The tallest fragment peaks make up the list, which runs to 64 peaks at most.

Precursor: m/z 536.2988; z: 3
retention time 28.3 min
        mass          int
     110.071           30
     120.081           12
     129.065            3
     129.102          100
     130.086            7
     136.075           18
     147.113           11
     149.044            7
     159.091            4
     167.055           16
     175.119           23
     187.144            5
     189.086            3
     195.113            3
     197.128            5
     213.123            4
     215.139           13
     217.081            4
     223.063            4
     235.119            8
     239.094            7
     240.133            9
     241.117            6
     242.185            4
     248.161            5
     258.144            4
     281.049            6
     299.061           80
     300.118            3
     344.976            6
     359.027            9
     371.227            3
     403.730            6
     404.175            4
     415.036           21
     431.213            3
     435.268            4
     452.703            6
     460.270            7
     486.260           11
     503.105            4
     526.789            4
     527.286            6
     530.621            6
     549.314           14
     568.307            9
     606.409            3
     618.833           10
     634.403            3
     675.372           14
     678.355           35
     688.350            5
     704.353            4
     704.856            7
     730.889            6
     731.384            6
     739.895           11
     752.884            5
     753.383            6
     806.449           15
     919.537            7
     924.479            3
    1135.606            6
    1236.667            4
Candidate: KELTSELKENFIR (confident, 99%)
PTMs: none
Theoretical neutral mass: 1605.8726 Da
Precursor error: +1.2 ppm
Bonds covered: 10 of 12
Protein's organism: Homo sapiens
Residues whose order the peaks leave open: S5-E6, F11-I12
Ions assigned: 175.119 [y1], 435.268 [y3], 549.314 [y4], 678.355 [y5], 806.449 [y6], 403.730 [y6++], 919.537 [y7], 460.270 [y7++], 1135.606 [y9], 568.307 [y9++], 618.833 [y10++], 675.372 [y11++], 739.895 [y12++], 258.144 [b2], 371.227 [b3], 688.350 [b6], 730.889 [y12-H2O++], 731.384 [y12-NH3++], 240.133 [b2-H2O], 241.117 [b2-NH3], 530.621 [precursor-NH3+++], 431.213 [int(ELTS)], 120.081 [immonium F]

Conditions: Sampled organism(s): Homo sapiens. Sample details: material: urine; clinical group: healthy; extract: protein fraction (ultrafiltration retentate, digested); fraction: fraction 7-9; method: LC-MS/MS, Q Exactive. Fragmented by HCD.